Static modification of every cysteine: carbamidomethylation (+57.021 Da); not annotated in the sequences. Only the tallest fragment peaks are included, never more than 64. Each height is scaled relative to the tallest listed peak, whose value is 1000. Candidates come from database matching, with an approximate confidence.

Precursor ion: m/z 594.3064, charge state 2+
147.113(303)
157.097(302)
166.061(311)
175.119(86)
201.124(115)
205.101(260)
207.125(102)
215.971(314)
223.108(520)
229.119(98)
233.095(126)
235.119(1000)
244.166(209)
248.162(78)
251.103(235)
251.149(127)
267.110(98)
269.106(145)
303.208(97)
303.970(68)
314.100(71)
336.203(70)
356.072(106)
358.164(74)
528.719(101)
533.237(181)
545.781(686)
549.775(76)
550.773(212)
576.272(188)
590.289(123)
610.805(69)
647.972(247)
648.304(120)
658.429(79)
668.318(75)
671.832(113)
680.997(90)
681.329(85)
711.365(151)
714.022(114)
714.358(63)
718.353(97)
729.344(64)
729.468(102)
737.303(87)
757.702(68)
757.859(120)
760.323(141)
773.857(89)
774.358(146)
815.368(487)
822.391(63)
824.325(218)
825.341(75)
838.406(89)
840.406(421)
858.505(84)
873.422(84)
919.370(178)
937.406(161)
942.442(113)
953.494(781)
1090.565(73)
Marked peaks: 147.11 is y1, 303.21 is y3, 711.37 is y7, 840.41 is y8, 953.49 is y9, 1090.57 is y10, 545.78 is y10(2+), 235.12 is b2, 942.44 is b9, 822.39 is y8-H2O, 207.13 is a2
Best candidate: PHLESYSAGVK [secure, 99%]
Modifications: none
Monoisotopic mass: 1186.5982 Da
Precursor mass error: +0.0 ppm
Source protein: procollagen-proline 3-dioxygenase (P3H2, A6QLY3)
Protein positions: 207-217
Observed mass: 1186.598 Da
Residues whose order the peaks leave open: S5-A8

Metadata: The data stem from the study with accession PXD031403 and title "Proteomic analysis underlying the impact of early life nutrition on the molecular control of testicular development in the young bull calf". Sample origin: Bos taurus. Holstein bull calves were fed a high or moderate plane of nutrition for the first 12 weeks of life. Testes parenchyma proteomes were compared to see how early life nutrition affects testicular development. Experimental condition: material: testes parenchyma. Digestion enzyme: trypsin. Data were collected with HCD fragmentation on Q Exactive.